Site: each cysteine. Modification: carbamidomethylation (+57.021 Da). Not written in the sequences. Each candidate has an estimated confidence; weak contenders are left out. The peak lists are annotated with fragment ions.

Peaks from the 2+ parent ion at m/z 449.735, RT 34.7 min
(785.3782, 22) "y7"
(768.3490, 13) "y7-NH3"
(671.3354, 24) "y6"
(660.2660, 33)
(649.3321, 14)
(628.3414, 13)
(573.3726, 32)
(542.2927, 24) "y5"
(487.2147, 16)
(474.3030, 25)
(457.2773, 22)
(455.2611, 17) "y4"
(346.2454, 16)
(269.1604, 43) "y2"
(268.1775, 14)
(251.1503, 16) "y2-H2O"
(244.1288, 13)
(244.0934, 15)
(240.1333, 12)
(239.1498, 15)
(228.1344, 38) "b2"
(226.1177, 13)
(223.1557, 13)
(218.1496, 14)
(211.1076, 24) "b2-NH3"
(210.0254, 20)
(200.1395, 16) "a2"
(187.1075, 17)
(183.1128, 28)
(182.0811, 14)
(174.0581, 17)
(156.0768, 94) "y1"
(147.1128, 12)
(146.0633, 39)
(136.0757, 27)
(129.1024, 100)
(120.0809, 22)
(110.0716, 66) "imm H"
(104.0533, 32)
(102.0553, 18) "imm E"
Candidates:
1) LNESSVLH 0.99
Chemical formula: C38H63N11O14
Calculated mass: 897.4556 Da
Intensity explained: 40%
Bonds covered: 6 of 7
Precursor neutral mass: 897.455 Da

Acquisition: The biological source of the sample is Homo sapiens. Enzyme: chymotrypsin. Which instrument and fragmentation? Q Exactive Plus and HCD.